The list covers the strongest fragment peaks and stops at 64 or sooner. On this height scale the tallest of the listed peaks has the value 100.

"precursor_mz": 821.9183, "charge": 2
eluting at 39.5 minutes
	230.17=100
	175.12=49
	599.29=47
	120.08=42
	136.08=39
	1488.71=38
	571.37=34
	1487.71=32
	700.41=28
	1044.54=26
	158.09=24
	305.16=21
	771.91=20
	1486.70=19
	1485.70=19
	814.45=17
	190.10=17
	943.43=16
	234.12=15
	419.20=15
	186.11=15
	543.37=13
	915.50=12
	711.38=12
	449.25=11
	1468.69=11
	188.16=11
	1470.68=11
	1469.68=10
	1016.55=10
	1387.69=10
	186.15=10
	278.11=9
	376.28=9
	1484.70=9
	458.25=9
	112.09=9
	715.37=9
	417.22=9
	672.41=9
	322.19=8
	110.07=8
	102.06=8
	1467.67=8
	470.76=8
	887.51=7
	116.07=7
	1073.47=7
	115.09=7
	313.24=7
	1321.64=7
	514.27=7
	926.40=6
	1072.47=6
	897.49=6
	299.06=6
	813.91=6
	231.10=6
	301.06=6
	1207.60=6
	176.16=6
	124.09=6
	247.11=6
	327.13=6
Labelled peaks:
cleaved tag 230.17
y1+ 175.12
y4+ 599.29
imm. F 120.08
imm. Y 136.08
b2+ 571.37
b3+ 700.41
b6+ 1044.54
y1-NH3+ 158.09
y2-NH3+ 305.16
b4+ 814.45
y7+ 943.43
y3-NH3+ 419.20
a2+ 543.37
b5+ 915.50
b5-H2O++ 449.25
a6+ 1016.55
int(YN) 278.11
b5++ 458.25
imm. R-NH3 112.09
a3+ 672.41
y2+ 322.19
imm. E 102.06
a5+ 887.51
y8+ iso1 1073.47
b8+ 1321.64
y7-NH3+ 926.40
y8+ 1072.47
b5-H2O+ 897.49
int(TE) 231.10
b7+ 1207.60
First choice: (+229.16)-LK(+100.02)ENTEYNFR
Estimated confidence: 90%
Alternatives: -
Modified residues: a TMT 6/10/11-plex tag on the N-terminus and succinylation on K2 | Matched intensity: 62% | Backbone bonds with an ion: 8 of 9 | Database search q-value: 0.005 | From protein: Titin (Ttn, A2ASS6) | Precursor neutral mass: 1641.822 Da | Order not shown by the fragments: L1-K2

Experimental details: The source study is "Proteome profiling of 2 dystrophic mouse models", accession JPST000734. Source organism: Mus musculus. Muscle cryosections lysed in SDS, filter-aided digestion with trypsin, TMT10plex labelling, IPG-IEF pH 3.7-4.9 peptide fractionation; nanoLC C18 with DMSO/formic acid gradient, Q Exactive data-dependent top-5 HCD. Conditions of this sample: strain: C57BL/6 background; material: tibialis anterior muscle; health: mixed: healthy and Duchenne muscular dystrophy models; time: 80 weeks of age; multiplexed genotypes: wild type, mdx, mdx52 (3 mice each); fraction: IEF fraction 33. Digestion: trypsin. Instrument: Q Exactive (fragmentation by HCD).